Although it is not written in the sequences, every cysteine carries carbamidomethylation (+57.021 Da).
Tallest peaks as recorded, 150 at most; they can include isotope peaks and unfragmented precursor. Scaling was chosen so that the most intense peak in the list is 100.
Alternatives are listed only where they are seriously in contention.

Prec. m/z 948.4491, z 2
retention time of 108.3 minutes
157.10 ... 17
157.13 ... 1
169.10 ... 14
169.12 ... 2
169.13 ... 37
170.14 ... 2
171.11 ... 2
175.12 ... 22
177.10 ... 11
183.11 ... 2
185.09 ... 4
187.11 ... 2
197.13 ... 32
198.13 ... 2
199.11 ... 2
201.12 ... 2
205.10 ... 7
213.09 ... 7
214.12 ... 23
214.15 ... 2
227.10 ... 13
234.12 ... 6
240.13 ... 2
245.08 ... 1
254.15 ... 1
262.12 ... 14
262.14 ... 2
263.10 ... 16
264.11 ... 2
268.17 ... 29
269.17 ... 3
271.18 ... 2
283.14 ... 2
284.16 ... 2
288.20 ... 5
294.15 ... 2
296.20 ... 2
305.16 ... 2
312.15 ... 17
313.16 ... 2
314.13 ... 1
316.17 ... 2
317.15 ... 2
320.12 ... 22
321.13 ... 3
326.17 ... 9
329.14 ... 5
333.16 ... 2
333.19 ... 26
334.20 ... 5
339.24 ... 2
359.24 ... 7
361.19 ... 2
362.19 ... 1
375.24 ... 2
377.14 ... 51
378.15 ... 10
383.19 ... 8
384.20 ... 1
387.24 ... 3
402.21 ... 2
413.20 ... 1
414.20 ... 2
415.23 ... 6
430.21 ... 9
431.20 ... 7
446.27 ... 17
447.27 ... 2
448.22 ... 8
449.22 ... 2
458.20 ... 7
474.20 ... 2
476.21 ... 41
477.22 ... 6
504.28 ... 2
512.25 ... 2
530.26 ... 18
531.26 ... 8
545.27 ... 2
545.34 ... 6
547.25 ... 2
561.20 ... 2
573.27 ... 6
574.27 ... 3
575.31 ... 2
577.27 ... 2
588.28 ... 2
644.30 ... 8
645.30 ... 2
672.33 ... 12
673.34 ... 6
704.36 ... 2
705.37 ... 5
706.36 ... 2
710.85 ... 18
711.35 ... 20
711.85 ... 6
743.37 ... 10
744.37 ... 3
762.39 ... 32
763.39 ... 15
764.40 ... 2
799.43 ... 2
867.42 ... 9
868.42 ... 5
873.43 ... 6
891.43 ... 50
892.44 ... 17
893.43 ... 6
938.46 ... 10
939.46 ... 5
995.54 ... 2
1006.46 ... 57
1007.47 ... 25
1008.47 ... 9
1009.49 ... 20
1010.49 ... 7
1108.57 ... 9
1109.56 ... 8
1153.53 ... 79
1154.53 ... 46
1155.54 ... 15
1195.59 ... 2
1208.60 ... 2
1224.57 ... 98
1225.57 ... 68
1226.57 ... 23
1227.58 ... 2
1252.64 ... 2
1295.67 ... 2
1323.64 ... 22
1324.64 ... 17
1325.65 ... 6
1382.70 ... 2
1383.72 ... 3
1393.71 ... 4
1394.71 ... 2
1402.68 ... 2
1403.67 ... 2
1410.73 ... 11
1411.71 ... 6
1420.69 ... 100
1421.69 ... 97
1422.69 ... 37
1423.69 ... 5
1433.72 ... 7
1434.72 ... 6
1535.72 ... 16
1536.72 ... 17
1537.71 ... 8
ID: VGGFDPVAFDEGCVSAIR
Confidence: 0.99
Modifications: only the fixed ones
Molecular formula: C83H126N22O27S
Theoretical neutral mass: 1894.8883 Da
Taxon: Ruegeria pomeroyi
Observed mass: 1894.884 Da
Order not fixed by the main ion series: V1-G2
Identified fragments:
y1 +R 175.12
y2 +I 288.20
y3 +A 359.24
y4 +S 446.27
y5 +V 545.34
y6 +C 705.37
y7 +G 762.39
y8 +E 891.43
y9 +D 1006.46
y10 +F 1153.53
y10^2 577.27
y11 +A 1224.57
y12 +V 1323.64
y13 +P 1420.69
y13^2 710.85
y14 +D 1535.72
b2 +VG 157.10
b3 +G 214.12
b4 +F 361.19
b5 +D 476.21
b6 +P 573.27
b7 +V 672.33
b8 +A 743.37
y2-NH3 271.18
y8-H2O 873.43
y13-H2O 1402.68
y13-NH3 1403.67
b5-H2O 458.20
a4 333.19
a5 448.22
int(VS-H2O) 169.10
int(PV-CO) 169.13
int(VA) 171.11
int(GF-CO) 177.10
int(DP-CO) 185.09
int(VS) 187.11
int(PV) 197.13
int(GF) 205.10
int(DP) 213.09
int(DE) 245.08
int(GGF) 262.12
int(FD) 263.10
int(PVA) 268.17
int(DPV) 312.15
int(GFD) 320.12
int(GGFD) 377.14
int(DPVA) 383.19
int(PVAF) 415.23
int(PVAFD) 530.26
int(PV-CO) iso1 170.14
int(PV) iso1 198.13
int(FD) iso1 264.11
int(PVA) iso1 269.17
int(DPV) iso1 313.16
int(GFD) iso1 321.13
a4 iso1 334.20
int(GGFD) iso1 378.15
int(DPVA) iso1 384.20
y4 iso1 447.27
b5 iso1 477.22
int(PVAFD) iso1 531.26
b6 iso1 574.27
b7 iso1 673.34
y13^2 iso1 711.35
y13^2 iso2 711.85
b8 iso1 744.37
y7 iso1 763.39
y7 iso2 764.40
y8 iso1 892.44
y9 iso1 1007.47
y9 iso2 1008.47
y10 iso1 1154.53
y10 iso2 1155.54
y11 iso1 1225.57
y11 iso2 1226.57
y11 iso3 1227.58
y12 iso1 1324.64
y12 iso2 1325.65
y13 iso1 1421.69
y13 iso2 1422.69
y13 iso3 1423.69
y14 iso1 1536.72
y14 iso2 1537.71

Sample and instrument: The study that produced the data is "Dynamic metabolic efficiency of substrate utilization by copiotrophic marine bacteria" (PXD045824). Species listed for the study: Alteromonas macleodii and Ruegeria pomeroyi DSS-3. Conditions of this sample: strain: DSS-3; material: cells; medium: acetate. The proteins were cleaved with trypsin. The spectra were recorded on Orbitrap Fusion.